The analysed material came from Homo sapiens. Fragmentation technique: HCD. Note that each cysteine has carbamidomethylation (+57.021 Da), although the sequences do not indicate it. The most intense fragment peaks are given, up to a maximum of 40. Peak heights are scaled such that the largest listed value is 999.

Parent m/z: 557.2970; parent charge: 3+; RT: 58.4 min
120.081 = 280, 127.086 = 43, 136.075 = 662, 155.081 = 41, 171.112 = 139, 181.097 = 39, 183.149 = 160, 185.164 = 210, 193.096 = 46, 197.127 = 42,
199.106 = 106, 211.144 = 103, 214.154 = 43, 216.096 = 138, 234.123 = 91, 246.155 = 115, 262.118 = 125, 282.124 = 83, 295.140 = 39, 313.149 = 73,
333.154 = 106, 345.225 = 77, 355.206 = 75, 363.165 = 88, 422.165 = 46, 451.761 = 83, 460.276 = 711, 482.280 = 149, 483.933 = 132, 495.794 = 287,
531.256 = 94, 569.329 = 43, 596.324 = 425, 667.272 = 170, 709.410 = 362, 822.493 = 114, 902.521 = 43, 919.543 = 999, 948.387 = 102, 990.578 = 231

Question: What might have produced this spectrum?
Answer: YGPTNFAPIINHVAR
Confidence: very strong, 99%
Could also be: none in contention

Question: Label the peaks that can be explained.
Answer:
246.155 y2
345.225 y3
482.280 y4
596.324 y5
709.410 y6
355.206 y6^2+
822.493 y7
919.543 y8
460.276 y8^2+
990.578 y9
495.794 y9^2+
569.329 y10^2+
483.933 y13^3+
902.521 y8-NH3
451.761 y8-NH3^2+
193.096 a2
127.086 internal GP-CO
155.081 internal GP
171.112 internal VA
181.097 internal PT-H2O
183.149 internal PI-CO
199.106 internal PT
211.144 internal PI
216.096 internal TN
234.123 internal NF-CO
262.118 internal NF
295.140 internal PTN-H2O
313.149 internal PTN
333.154 internal NFA
363.165 internal TNF
531.256 internal PTNFA
120.081 Imm-F
136.075 Imm-Y